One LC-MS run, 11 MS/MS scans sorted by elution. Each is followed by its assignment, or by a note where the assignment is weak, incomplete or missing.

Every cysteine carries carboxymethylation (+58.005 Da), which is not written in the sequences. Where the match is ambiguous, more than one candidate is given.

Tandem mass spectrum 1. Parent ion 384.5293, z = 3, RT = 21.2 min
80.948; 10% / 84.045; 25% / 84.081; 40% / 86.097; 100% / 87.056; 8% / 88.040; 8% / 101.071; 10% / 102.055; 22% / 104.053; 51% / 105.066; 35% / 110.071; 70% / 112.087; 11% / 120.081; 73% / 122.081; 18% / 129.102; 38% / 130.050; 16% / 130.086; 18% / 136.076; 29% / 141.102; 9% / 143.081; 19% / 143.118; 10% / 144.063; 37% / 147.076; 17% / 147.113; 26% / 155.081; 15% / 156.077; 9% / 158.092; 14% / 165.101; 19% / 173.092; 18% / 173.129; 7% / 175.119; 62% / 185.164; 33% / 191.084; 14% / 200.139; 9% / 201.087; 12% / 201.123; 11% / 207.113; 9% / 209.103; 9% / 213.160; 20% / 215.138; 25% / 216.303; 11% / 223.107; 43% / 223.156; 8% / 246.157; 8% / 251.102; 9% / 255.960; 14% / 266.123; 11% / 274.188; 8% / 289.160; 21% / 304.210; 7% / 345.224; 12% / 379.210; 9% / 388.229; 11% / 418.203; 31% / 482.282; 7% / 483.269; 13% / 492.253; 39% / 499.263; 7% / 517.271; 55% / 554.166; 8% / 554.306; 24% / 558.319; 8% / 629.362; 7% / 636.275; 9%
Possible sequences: {"GSGKDSHHAVR isolated at M+1": 0.70, "none of these": 0.30}
Marked peaks: 175.119 (y1 +R) | 274.188 (y2 +V) | 345.224 (y3 +A) | 482.282 (y4 +H) | 223.107 (b5++) | 158.092 (y1-NH3) | 84.081 (Imm-K-NH3) | 88.040 (Imm-D) | 110.071 (Imm-H) | 112.087 (Imm-R-NH3)

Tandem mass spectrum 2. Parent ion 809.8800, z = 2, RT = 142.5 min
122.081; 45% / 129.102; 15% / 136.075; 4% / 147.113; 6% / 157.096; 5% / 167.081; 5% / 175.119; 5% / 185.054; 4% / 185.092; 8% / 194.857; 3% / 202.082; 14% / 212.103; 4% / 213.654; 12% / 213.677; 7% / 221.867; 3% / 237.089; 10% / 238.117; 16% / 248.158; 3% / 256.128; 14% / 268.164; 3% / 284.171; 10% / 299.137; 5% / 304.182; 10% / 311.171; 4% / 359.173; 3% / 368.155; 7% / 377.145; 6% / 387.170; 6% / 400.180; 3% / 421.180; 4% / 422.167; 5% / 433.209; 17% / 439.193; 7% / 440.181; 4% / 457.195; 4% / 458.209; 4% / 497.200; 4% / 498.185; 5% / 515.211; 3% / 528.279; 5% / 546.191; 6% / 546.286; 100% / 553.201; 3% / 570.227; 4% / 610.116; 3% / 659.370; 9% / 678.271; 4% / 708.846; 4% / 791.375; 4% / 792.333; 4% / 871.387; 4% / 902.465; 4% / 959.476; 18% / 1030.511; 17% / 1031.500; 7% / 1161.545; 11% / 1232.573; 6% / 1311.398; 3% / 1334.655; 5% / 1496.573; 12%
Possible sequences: {"SNPSAMAGNEIPGGSTK isolated at M+1": 0.99}
Marked peaks: 147.113 (y1 +K) | 248.158 (y2 +T) | 546.286 (y6) | 659.370 (y7 +I) | 902.465 (y9 +NE) | 959.476 (y10 +G) | 1030.511 (y11 +A) | 1161.545 (y12 +M) | 1232.573 (y13 +A) | 708.846 (y15++ +PS) | 202.082 (b2 +SN) | 299.137 (b3 +P) | 457.195 (b5 +SA) | 129.102 (y1-H2O) | 528.279 (y6-H2O) | 185.054 (b2-NH3) | 368.155 (b4-H2O) | 439.193 (b5-H2O) | 440.181 (b5-NH3) | 570.227 (b6-H2O) | 157.096 (int PS-CO) | 167.081 (int PS-H2O) | 185.092 (int PS) | 212.103 (int NP) | 238.117 (int PSA-H2O) | 256.128 (int PSA) | 268.164 (int IPG) | 387.170 (int PSAM) | 400.180 (int PGGST) | 458.209 (int PSAMA)

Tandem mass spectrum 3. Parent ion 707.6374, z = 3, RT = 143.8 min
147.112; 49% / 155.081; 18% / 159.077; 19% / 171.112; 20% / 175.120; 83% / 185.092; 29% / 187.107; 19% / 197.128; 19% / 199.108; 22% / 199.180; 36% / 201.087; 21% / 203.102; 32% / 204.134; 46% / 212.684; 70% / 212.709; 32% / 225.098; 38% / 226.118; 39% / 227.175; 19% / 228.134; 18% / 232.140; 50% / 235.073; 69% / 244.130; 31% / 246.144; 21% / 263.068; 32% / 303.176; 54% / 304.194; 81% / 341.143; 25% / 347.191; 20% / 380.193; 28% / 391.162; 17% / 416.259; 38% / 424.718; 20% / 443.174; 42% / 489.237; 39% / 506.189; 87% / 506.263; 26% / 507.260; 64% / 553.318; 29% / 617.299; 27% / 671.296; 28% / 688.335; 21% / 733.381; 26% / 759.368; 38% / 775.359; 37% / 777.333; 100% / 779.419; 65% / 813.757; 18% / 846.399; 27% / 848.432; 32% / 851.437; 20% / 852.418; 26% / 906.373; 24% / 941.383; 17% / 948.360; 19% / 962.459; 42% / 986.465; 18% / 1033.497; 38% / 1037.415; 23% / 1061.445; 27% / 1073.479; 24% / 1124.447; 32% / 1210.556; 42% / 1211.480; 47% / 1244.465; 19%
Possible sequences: {"EPENHFM[Oxidation]DGAEASAQGEAGR isolated at M+2": 0.90}
Marked peaks: 175.120 (y1 +R) | 232.140 (y2 +G) | 303.176 (y3 +A) | 489.237 (y5 +GE) | 617.299 (y6 +Q) | 688.335 (y7 +A) | 775.359 (y8 +S) | 846.399 (y9 +A) | 199.108 (a2)

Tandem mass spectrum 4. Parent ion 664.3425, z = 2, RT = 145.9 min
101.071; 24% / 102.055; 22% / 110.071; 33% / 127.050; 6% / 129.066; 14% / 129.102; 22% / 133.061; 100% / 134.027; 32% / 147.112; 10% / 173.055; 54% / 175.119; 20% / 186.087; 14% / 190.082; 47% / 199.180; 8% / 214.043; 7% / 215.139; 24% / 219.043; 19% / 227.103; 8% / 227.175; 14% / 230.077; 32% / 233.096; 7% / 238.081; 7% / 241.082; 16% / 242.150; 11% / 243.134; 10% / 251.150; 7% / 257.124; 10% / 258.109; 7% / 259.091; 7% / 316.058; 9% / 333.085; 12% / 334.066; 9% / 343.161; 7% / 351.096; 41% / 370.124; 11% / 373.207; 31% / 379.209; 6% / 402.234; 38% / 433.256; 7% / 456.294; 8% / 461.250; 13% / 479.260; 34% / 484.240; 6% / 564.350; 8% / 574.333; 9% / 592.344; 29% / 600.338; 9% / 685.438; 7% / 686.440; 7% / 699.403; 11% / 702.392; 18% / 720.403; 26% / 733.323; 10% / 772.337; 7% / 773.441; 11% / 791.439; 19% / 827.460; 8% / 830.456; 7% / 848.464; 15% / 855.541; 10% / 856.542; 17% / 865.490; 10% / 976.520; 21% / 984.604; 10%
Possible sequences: {"EEELQVVQPEK": 0.90}
Marked peaks: 147.112 (y1 +K) | 373.207 (y3 +PE) | 600.338 (y5 +VQ) | 699.403 (y6 +V) | 827.460 (y7 +Q) | 259.091 (b2 +EE) | 129.102 (y1-H2O) | 484.240 (y4-NH3) | 241.082 (b2-H2O) | 370.124 (b3-H2O) | 102.055 (a1) | 101.071 (Imm-Q)

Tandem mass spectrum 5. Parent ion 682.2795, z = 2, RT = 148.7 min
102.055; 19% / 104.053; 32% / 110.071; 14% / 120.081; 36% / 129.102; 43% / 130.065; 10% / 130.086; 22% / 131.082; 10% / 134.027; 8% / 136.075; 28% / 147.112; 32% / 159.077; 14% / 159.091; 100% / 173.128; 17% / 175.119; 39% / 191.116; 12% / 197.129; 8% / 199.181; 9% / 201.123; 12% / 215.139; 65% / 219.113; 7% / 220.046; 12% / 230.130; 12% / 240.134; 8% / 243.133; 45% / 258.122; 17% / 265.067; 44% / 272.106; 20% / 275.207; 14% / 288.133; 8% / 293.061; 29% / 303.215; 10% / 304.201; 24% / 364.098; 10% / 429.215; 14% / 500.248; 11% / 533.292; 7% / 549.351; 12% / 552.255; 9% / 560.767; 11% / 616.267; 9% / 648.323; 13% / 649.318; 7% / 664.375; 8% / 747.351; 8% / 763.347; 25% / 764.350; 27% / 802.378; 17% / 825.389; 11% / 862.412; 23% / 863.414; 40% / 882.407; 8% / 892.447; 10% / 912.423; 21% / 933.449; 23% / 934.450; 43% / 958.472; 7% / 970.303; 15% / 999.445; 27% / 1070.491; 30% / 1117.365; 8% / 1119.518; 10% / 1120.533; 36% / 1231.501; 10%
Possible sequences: {"MCASSCDFVKR isolated at M+1": 0.99}
Marked peaks: 175.119 (y1 +R) | 303.215 (y2 +K) | 549.351 (y4 +FV) | 664.375 (y5 +D) | 825.389 (y6 +C) | 912.423 (y7 +S) | 999.445 (y8 +S) | 1070.491 (y9 +A) | 1231.501 (y10 +C) | 293.061 (b2 +MC) | 364.098 (b3 +A) | 265.067 (a2) | 104.053 (Imm-M) | 120.081 (Imm-F)

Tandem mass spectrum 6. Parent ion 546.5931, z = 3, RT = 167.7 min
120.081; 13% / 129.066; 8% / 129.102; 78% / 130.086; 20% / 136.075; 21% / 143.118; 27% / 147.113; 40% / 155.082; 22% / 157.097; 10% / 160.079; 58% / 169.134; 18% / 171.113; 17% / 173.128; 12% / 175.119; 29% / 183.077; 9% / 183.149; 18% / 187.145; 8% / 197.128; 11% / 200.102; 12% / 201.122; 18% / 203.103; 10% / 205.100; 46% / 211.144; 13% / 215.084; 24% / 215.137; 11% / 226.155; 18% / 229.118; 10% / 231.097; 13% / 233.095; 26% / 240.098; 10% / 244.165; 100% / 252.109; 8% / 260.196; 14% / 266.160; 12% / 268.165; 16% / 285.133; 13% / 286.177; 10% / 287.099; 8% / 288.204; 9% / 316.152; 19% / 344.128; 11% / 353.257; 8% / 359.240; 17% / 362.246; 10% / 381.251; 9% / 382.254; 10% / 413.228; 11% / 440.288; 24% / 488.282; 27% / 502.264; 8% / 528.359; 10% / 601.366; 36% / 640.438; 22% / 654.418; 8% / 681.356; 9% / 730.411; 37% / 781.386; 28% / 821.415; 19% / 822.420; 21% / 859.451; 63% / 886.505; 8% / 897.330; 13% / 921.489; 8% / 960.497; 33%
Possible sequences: {"QAEQEAQAPHWWR isolated at M+1": 0.25, "none of these": 0.75}
Marked peaks: 175.119 (y1 +R) | 781.386 (y5) | 200.102 (b2 +QA) | 183.077 (b2-NH3)

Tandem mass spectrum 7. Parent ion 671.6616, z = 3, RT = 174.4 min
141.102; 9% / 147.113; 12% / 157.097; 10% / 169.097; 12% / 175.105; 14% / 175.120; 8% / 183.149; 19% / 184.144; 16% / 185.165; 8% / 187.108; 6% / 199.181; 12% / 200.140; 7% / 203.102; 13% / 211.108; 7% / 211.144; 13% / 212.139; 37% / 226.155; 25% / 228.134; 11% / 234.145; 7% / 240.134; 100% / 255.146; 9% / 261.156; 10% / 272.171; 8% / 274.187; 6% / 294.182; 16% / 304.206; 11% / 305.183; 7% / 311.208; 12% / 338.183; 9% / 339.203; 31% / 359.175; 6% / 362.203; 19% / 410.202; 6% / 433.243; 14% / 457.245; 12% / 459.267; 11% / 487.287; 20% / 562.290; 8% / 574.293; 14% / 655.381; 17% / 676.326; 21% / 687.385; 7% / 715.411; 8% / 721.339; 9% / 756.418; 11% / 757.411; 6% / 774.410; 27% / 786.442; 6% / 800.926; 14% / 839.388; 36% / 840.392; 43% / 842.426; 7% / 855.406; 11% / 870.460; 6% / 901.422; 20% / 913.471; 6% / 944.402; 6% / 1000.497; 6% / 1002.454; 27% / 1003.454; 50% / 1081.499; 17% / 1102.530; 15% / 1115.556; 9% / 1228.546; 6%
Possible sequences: {"IPPPFQHNPEYMQQASK isolated at M+1": 0.90}
Marked peaks: 147.113 (y1 +K) | 234.145 (y2 +S) | 305.183 (y3 +A) | 433.243 (y4 +Q) | 855.406 (y7 +YMQ) | 1081.499 (y9 +PE) | 901.422 (y15++) | 211.144 (b2 +IP) | 913.471 (b8-H2O) | 183.149 (a2)

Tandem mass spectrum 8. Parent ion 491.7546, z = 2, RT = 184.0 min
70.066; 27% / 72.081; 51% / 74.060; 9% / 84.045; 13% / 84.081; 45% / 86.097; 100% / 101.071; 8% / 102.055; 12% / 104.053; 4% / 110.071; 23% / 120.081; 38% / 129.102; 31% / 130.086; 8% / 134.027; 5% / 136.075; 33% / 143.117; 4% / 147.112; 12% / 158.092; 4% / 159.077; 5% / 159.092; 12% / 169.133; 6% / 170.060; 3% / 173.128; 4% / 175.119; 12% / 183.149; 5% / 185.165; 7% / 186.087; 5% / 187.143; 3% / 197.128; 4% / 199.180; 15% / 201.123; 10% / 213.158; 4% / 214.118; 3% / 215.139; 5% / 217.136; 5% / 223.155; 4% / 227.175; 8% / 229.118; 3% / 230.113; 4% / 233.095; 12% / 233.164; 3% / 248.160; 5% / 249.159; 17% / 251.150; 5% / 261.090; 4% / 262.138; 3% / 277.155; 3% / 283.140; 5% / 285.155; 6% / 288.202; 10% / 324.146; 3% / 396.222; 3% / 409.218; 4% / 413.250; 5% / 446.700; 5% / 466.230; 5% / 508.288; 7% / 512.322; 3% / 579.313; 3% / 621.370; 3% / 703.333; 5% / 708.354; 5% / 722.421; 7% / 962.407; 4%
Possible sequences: {"VCTIVSFR": 0.65, "none of these": 0.35}
Marked peaks: 175.119 (y1 +R) | 409.218 (y3 +SF) | 508.288 (y4 +V) | 621.370 (y5 +I) | 722.421 (y6 +T) | 261.090 (b2 +VC) | 158.092 (y1-NH3) | 233.095 (a2) | 72.081 (Imm-V) | 74.060 (Imm-T) | 86.097 (Imm-L/I) | 120.081 (Imm-F)

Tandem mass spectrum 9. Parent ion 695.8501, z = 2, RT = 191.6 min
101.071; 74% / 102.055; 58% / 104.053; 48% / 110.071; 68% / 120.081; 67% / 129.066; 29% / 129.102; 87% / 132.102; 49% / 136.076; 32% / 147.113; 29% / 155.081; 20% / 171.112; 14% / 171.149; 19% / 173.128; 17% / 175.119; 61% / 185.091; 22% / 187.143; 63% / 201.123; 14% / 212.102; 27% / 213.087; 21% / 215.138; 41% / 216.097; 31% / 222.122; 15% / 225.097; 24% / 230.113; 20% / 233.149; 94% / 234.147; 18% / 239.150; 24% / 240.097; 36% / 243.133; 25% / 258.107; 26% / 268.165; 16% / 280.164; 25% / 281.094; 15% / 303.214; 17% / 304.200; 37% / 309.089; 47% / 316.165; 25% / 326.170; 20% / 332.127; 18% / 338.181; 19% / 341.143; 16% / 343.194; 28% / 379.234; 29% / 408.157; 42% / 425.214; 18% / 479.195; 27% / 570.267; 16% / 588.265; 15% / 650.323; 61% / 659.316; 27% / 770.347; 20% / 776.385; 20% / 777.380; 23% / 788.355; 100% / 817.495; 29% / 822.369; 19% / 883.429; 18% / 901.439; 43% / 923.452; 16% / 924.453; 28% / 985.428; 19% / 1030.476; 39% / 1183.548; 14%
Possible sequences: {"ISHSYAEIEQTI": 0.99}
Marked peaks: 132.102 (y1 +I) | 233.149 (y2 +T) | 201.123 (b2 +IS) | 338.181 (b3 +H) | 425.214 (b4 +S) | 659.316 (b6 +YA) | 788.355 (b7 +E) | 901.439 (b8 +I) | 1030.476 (b9 +E) | 215.138 (y2-H2O) | 343.194 (y3-H2O) | 570.267 (b5-H2O) | 770.347 (b7-H2O) | 883.429 (b8-H2O) | 173.128 (a2) | 101.071 (Imm-Q) | 102.055 (Imm-E) | 110.071 (Imm-H) | 136.076 (Imm-Y)

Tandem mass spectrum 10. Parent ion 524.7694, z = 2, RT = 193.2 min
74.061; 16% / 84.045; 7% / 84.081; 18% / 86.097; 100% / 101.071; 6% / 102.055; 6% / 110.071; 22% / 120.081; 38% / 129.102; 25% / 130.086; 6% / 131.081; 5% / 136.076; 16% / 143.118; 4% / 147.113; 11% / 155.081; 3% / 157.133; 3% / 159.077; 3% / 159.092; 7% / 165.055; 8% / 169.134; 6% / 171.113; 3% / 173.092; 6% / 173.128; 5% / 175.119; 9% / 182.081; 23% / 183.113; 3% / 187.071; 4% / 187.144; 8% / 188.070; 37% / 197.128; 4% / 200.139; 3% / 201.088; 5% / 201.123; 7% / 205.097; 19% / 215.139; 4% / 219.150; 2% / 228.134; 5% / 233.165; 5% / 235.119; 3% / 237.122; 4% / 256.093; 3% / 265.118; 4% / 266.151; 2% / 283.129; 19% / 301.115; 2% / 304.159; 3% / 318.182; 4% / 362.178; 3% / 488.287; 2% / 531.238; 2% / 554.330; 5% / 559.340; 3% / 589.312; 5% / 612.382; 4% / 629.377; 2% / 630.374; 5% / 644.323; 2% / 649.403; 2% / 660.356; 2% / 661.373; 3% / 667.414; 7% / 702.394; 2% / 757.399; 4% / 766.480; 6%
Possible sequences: {"SADKEISLW": 0.65, "none of these": 0.35}
Marked peaks: 205.097 (y1 +W) | 318.182 (y2 +L) | 159.077 (b2 +SA) | 531.238 (b5 +DKE) | 644.323 (b6 +I) | 256.093 (b3-H2O) | 131.081 (a2) | 84.045 (Imm-E-H2O) | 84.081 (Imm-K-NH3) | 86.097 (Imm-L/I) | 102.055 (Imm-E) | 159.092 (Imm-W)

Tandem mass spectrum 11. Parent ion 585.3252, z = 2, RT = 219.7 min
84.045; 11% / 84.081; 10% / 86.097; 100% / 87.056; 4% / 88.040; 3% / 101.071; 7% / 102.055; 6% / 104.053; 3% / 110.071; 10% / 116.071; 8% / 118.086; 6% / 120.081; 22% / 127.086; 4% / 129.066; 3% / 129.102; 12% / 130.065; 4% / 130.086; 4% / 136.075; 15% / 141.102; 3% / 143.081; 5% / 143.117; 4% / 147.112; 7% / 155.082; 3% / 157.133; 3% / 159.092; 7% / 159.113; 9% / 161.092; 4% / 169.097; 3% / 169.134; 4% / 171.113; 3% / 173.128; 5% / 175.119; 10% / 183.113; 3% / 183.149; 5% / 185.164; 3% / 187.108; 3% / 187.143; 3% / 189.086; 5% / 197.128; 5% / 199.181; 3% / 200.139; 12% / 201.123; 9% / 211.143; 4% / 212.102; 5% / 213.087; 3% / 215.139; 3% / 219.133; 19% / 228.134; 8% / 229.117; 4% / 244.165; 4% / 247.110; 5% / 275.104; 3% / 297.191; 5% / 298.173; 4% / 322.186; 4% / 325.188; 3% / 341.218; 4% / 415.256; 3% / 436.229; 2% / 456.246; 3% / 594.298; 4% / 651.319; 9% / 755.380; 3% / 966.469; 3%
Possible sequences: {"NLLDIDAPVTV": 0.99}
Marked peaks: 118.086 (y1 +V) | 219.133 (y2 +T) | 415.256 (y4 +PV) | 228.134 (b2 +NL) | 341.218 (b3 +L) | 456.246 (b4 +D) | 755.380 (b7 +IDA) | 201.123 (y2-H2O) | 87.056 (a1) | 200.139 (a2) | 298.173 (int PVT) | 86.097 (Imm-L/I) | 88.040 (Imm-D)

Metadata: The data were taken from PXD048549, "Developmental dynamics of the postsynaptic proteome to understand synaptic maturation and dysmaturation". Species in the dataset: Callithrix jacchus and Mus musculus. Sample conditions: health: normal; time: adult; extract: postsynaptic density fraction. Enzymatic digestion was performed using trypsin. MS/MS on Q Exactive HF-X, fragmentation by HCD.